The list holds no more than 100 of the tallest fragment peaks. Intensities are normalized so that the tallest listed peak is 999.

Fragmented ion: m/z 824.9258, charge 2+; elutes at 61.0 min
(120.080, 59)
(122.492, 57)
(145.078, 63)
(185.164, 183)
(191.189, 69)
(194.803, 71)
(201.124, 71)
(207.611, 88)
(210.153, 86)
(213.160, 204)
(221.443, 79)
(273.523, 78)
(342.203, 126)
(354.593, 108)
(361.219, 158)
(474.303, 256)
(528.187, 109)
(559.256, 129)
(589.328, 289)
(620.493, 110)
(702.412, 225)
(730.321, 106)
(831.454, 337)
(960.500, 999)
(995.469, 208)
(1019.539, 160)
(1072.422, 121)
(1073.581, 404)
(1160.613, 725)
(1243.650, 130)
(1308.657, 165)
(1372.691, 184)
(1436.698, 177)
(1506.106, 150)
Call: VLEM[Oxidation]SIEELDLSVR
P(correct): 0.99
Modifications: oxidation on M4
Elemental formula: C70H121N17O26S
Precursor mass error: -1.1 ppm
Source protein: DNA-directed RNA polymerase subunit alpha (rpoA, P66705)
Protein positions: 248-261
Organism: Staphylococcus aureus
Observed mass: 1647.837 Da
Order taken from the database: V1-L2, S12-R14
Peaks accounted for:
- a2, 185.164
- SI internal, 201.124
- b2, 213.160
- b3, 342.203
- y3, 361.219
- y4, 474.303
- y5, 589.328
- y6, 702.412
- y7, 831.454
- y8, 960.500
- y9, 1073.581
- y10, 1160.613
- y11-CH4SO, 1243.650
- y12-CH4SO, 1372.691
- y12, 1436.698

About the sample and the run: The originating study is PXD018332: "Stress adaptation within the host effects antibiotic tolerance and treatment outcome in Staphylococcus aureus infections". Source species: Staphylococcus aureus. Sample conditions: extract: insoluble protein fraction, trypsin digest. Proteins were subjected to digestion with trypsin. Which instrument? Q Exactive.